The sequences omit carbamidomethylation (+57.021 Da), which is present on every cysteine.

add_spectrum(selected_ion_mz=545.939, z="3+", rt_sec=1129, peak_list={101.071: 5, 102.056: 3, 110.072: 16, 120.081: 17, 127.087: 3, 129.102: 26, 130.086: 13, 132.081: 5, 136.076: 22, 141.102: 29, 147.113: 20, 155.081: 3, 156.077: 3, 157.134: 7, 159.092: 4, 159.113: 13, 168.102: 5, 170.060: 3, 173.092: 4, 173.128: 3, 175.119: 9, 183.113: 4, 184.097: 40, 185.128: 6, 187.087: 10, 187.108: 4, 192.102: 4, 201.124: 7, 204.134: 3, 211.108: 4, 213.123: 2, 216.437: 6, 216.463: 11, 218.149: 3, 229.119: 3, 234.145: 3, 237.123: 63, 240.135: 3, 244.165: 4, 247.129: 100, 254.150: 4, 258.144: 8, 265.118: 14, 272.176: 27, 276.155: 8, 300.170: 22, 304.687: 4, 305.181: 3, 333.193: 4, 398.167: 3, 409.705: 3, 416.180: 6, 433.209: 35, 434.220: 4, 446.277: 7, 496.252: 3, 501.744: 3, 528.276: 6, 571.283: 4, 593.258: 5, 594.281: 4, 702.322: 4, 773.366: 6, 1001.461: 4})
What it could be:
1) TYLASVK[+100.0160]AMHEASK (prob. 0.99)
Bonds covered: 10 of 13 | Protein: Myc box-dependent-interacting protein 1 (Bin1, O08539) | Observed mass: 1634.795 Da
Annotation: 102.06 = immonium E, 110.07 = immonium H, 129.10 = y1-H2O, 130.09 = y1-NH3, 136.08 = immonium Y, 147.11 = y1, 234.15 = y2, 237.12 = a2, 240.14 = int ASV-H2O, 258.14 = int ASV, 265.12 = b2, 305.18 = y3, 434.22 = y4, 571.28 = y5, 594.28 = y10 2+, 702.32 = y6, 773.37 = y7, 1001.46 = y8

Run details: Organism of origin: Mus musculus. The study asks how lysine succinylation of brain proteins changes after intracerebral hemorrhage in mice. Hemorrhage was induced by collagenase injection into the left striatum, with saline-injected sham controls. Brain tissue was taken 3 days later for label-free quantitative succinylproteomics, with three biological replicates per group. Conditions of this sample: strain: C57BL/6; material: brain tissue; treatment: sham (saline injection); time: 3 days after surgery; extract: succinyllysine-enriched peptides. Protein cleavage by trypsin. Spectra were acquired by HCD fragmentation; the instrument was Q Exactive HF.